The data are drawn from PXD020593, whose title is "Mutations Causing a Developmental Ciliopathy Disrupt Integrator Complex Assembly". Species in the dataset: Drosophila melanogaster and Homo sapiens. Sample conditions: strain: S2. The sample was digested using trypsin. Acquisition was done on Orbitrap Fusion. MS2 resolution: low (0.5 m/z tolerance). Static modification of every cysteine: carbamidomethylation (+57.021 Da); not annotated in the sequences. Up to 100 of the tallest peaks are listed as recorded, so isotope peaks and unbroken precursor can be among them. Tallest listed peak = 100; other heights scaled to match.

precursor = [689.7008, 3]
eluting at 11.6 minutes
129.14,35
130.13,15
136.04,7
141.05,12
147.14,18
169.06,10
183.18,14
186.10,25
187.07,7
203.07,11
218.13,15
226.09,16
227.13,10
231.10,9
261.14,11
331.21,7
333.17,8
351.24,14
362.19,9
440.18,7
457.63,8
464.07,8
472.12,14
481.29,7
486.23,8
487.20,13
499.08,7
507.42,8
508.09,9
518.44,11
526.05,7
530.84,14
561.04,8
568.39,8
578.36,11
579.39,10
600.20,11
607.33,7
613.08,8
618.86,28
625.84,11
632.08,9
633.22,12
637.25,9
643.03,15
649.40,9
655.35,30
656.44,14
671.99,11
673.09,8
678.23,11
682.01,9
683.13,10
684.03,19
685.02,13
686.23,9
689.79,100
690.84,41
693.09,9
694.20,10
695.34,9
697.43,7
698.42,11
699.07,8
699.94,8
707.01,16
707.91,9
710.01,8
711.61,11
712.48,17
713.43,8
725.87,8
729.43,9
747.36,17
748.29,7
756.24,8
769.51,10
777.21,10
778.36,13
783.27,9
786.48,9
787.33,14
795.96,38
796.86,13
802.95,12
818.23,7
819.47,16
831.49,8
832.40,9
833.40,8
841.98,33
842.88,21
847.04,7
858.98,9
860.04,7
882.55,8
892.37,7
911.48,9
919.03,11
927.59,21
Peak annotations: 129.14: y1-H2O | 655.35: y6 | 618.86: y16(3+) | 186.10: a2 | 927.59: y16(2+) | 684.03: precursor-H2O(3+) | 147.14: y1 | 819.47: b14(2+) | 707.01: b12(2+) | 218.13: y2 | 643.03: b11(2+) | 351.24: b3 | 656.44: y6 M+1 | 578.36: b5 | 858.98: y15(2+) | 786.48: b7 | 649.40: b6 | 911.48: y8 | 710.01: y12(2+) | 333.17: b3-H2O | 331.21: y3
Peptide: NVHLNAHQNQQQPQVIAK
How sure: high
Mods: none; Calculated monoisotopic mass: 2066.0770 Da; Precursor error: +1.7 ppm; Backbone bonds with an ion: 12 of 17; Organism: Drosophila melanogaster; Measured neutral mass: 2066.081 Da; Stretches of unproven order: N1-V2, L4-N5, Q8-Q10, P13-Q14